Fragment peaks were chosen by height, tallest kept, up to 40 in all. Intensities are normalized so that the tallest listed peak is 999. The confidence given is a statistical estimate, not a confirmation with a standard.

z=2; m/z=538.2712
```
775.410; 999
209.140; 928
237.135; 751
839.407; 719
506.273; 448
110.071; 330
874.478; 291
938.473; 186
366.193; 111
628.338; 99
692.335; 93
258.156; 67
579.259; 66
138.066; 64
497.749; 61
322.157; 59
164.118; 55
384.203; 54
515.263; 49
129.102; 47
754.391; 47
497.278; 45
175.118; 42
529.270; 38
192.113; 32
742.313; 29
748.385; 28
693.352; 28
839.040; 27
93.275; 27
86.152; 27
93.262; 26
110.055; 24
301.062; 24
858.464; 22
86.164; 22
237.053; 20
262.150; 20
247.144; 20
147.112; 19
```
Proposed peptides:
1. HVFIQEM[Oxidation]R, probability 99%
Chemical formula: C47H74N14O13S
Monoisotopic mass: 1074.5280 Da
Precursor error: -0.2 ppm
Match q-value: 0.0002
Assignments:
175.118,y1
322.157,y2
579.259,y4
692.335,y5
839.407,y6
938.473,y7
237.135,b2
384.203,b3
497.278,b4
754.391,b6
258.156,y2-CH4SO
628.338,y5-CH4SO
775.410,y6-CH4SO
874.478,y7-CH4SO
366.193,b3-H2O
209.140,a2
506.273,precursor-CH4SO(2+)
529.270,precursor-H2O(2+)
247.144,VF internal
110.071,imm. H

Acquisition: The protein sample was treated with trypsin for digestion. MS2 fragmentation method: HCD.